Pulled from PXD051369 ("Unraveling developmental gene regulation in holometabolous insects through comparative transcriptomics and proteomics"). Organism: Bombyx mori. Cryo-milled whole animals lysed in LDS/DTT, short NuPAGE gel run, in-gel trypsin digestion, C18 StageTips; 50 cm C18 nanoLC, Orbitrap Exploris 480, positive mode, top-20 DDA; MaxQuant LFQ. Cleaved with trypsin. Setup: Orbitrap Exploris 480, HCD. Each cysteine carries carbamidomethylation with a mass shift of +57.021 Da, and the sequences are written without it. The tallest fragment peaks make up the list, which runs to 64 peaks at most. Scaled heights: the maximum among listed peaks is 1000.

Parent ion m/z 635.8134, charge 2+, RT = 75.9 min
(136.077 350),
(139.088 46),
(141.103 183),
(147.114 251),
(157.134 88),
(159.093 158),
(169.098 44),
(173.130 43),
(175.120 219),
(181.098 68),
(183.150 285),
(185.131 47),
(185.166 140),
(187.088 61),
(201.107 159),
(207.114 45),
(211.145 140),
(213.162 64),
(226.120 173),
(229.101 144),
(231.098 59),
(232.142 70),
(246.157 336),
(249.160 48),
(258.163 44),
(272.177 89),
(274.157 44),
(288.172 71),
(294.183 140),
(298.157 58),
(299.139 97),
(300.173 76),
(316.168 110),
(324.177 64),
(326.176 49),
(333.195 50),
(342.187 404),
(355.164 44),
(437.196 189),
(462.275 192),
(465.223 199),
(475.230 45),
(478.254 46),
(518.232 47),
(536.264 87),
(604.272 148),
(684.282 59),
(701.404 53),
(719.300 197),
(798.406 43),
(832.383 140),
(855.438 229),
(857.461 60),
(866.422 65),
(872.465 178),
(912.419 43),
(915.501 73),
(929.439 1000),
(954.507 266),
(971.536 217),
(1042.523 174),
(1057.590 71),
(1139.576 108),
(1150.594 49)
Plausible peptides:
#1 MPLPLDENDAR [firm]
Modified residues: none
Error: +7.8 ppm
Share of listed intensity explained: 40%
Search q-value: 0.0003
Source protein: Carboxylesterase type B domain-containing protein (A0A8R2ALI7)
Location: 459-469
Marked peaks:
929.44	y8
342.19	b3
246.16	y2
175.12	y1
465.22	y8 2+
719.30	y6
1042.52	y9
201.11	a2
604.27	y5
229.10	b2
832.38	y7
1139.58	y10
324.18	b3-H2O
326.18	internal PLD
475.23	y4
912.42	y8-NH3